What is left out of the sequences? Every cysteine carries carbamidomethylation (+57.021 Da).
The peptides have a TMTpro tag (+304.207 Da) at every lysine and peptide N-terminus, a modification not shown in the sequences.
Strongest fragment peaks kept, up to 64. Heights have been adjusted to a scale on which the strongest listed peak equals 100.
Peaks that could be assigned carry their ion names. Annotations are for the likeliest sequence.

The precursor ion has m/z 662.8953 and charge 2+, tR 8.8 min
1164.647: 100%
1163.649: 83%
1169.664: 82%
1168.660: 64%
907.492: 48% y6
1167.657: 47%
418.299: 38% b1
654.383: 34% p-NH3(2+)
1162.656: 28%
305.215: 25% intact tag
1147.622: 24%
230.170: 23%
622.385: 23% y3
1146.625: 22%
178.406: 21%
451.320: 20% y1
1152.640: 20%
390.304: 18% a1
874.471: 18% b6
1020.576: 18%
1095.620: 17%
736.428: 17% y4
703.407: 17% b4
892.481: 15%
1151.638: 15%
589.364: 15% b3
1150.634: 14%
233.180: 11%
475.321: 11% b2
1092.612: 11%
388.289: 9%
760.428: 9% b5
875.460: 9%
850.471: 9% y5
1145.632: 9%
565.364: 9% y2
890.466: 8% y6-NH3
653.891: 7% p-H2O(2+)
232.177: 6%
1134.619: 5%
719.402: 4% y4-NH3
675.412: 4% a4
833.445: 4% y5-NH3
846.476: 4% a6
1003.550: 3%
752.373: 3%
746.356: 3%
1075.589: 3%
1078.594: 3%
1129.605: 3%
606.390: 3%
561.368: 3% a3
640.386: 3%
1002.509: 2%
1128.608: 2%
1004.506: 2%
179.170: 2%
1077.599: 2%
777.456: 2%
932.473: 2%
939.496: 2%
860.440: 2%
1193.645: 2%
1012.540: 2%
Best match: LGNNGNK
Conf.: 0.99
Elemental formula: C44[13C]14H99N13[15N]4O17 | Monoisotopic mass: 1323.7756 Da | Precursor error: +0.3 ppm | Intensity explained: 33% | Cleavages seen: 6 of 6 | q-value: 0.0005 | Organism: Homo sapiens | Observed mass: 1323.776 Da

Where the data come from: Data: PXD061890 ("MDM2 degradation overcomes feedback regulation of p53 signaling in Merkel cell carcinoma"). Sampled organism(s): Homo sapiens. Proteolytic enzyme: trypsin. The peptide ions were fragmented by HCD; the mass spectrometer was Orbitrap Fusion Lumos.